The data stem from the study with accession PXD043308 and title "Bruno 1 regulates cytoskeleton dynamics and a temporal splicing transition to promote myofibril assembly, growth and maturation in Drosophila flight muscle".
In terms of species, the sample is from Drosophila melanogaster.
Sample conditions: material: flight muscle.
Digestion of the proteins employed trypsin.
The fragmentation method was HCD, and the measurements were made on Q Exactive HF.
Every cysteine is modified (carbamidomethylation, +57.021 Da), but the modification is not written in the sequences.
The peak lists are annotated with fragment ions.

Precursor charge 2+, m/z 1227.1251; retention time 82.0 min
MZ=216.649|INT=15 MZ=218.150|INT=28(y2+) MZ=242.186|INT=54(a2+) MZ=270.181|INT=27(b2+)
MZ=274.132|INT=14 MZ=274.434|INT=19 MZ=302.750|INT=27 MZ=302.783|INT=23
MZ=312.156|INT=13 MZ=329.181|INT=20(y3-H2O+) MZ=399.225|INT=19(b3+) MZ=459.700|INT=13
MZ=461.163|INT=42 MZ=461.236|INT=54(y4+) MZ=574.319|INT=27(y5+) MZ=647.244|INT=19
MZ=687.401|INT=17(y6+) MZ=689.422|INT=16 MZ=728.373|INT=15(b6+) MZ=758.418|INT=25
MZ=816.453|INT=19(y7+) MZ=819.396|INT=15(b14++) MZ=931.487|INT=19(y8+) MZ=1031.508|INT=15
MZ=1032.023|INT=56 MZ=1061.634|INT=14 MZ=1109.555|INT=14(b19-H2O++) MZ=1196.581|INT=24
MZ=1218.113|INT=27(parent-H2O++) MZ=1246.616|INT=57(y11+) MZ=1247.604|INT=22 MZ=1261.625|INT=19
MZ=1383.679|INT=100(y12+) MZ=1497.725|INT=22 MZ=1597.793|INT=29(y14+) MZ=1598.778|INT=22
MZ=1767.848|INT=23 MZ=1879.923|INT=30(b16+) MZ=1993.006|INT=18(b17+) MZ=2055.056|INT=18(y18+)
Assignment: K(fo)LESELQTLHSDLDELLNEAK
Confidence in the match: strong
Lower-ranked matches: n/a
Monoisotopic mass: 2452.2333 Da
Precursor error: +1.0 ppm
Matched intensity: 58%